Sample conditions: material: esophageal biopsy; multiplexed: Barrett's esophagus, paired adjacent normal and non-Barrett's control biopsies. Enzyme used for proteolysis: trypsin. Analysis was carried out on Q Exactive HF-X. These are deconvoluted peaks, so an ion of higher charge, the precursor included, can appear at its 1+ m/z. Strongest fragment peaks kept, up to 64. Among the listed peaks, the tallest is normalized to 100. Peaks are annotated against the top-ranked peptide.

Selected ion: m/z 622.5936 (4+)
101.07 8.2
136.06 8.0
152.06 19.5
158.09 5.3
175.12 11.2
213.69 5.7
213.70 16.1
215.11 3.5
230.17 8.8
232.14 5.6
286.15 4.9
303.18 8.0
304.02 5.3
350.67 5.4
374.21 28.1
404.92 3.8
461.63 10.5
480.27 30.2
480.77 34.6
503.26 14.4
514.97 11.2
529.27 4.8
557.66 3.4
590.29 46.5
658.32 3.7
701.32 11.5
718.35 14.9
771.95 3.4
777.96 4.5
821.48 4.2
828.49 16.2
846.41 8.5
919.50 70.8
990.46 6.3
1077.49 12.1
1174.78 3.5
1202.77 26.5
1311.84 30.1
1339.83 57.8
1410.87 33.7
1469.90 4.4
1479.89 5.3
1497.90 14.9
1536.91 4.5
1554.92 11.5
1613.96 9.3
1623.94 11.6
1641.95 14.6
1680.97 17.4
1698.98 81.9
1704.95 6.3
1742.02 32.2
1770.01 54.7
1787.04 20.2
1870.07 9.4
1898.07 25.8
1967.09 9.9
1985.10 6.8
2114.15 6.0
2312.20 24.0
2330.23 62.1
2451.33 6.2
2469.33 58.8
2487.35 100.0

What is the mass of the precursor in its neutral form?
Applying (m/z − 1.00728) × 4 yields 2486.345 Da.

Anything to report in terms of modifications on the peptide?
The answer is yes: a TMT 6/10/11-plex tag on the N-terminus, a TMT 6/10/11-plex tag on K1 and a TMT 6/10/11-plex tag on K3.

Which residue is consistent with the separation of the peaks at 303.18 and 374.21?
That is a gap of 71.03, so it matches alanine (A) (residue mass 71.04).

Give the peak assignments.
* 175.12 = y1 +R
* 232.14 = y2 +G
* 303.18 = y3 +A
* 374.21 = y4 +A
* 503.26 = y5 +E
* 590.29 = y6 +S
* 718.35 = y7 +Q
* 846.41 = y9 +GA
* 990.46 = y11 +GS
* 1077.49 = y12 +S
* 1202.77 = b4
* 1339.83 = b5 +H
* 1410.87 = b6 +A
* 1497.90 = b7 +S
* 1554.92 = b8 +G
* 777.96 = b8(2+)
* 1641.95 = b9 +S
* 821.48 = b9(2+)
* 1698.98 = b10 +G
* 1770.01 = b11 +A
* 1898.07 = b12 +Q
* 1985.10 = b13 +S
* 2114.15 = b14 +E
* 158.09 = y1-NH3
* 215.11 = y2-NH3
* 286.15 = y3-NH3
* 701.32 = y7-NH3
* 350.67 = y7-H2O(2+)
* 1479.89 = b7-H2O
* 1536.91 = b8-H2O
* 1623.94 = b9-H2O
* 1680.97 = b10-H2O
* 1967.09 = b13-H2O
* 1174.78 = a4
* 1311.84 = a5
* 1469.90 = a7
* 1613.96 = a9
* 1742.02 = a11
* 1870.07 = a12
* 2487.35 = prec
* 101.07 = imm. Q
* 230.17 = intact tag

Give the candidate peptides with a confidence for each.
[TMT6plex]-K[TMT6plex]EK[TMT6plex]EHASGSGAQSEAAGR
Confidence in the match: 99%

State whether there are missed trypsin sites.
2: after K1 and K3.

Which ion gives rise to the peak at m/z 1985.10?
The peak at m/z 1985.10 comes from b13, that is, the first 13 residues (KEKEHASGSGAQS), charge 1+.